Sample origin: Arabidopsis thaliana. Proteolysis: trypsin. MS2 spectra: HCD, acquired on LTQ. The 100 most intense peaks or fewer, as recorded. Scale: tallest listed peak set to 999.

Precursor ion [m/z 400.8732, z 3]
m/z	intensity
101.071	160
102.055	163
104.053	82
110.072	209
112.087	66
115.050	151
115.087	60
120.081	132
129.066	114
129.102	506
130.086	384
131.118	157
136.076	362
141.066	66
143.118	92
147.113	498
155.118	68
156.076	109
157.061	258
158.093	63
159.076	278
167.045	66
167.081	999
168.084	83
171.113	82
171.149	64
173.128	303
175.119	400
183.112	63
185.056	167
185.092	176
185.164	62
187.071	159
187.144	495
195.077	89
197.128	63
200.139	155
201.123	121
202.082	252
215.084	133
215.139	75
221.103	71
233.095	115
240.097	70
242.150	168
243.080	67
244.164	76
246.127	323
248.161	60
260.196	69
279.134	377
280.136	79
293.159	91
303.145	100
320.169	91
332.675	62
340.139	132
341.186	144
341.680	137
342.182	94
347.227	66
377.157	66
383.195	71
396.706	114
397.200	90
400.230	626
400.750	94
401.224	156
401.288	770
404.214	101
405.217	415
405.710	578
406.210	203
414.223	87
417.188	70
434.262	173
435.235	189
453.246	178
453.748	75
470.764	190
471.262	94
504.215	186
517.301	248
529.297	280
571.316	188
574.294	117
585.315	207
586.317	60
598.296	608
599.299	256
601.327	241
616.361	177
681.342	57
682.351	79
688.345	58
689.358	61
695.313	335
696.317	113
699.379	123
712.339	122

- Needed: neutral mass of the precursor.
  Neutral mass: 1199.598 Da; formula: (m/z − 1.00728) × 3.

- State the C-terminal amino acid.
  K (lysine).

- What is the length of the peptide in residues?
  Number of residues: 10.

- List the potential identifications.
  EMLQQHSSLK - 99%

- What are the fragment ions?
  405.71 (y7-NH3 2+) | 129.10 (y1-H2O) | 147.11 (y1) | 405.22 (y7-H2O 2+) | 130.09 (y1-NH3) | 110.07 (H immonium) | 406.21 (y7-NH3 2+ 13C) | 470.76 (y8 2+) | 571.32 (y5) | 434.26 (y4) | 102.06 (a1) | 101.07 (Q immonium) | 341.19 (y6-H2O 2+) | 341.68 (y6-NH3 2+) | 699.38 (y6) | 233.10 (a2) | 471.26 (y8 2+ 13C) | 342.18 (y6-NH3 2+ 13C) | 414.22 (y7 2+) | 104.05 (M immonium) | 682.35 (y6-NH3) | 260.20 (y2) | 243.08 (b2-H2O) | 347.23 (y3)

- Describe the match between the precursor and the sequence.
  Using the theoretical m/z of 400.8729, one obtains an error of +0.8 ppm.

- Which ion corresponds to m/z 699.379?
  At m/z 699.379: y6, corresponding to the last 6 residues (QHSSLK), charge 1+.

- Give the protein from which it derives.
  Endoplasmin homolog (HSP90-7, Q9STX5), residues 456 to 465; the same sequence is also encoded elsewhere (other genes: 3).

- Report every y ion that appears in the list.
  y1, y2, y3, y4, y5, y6, y7 and y8.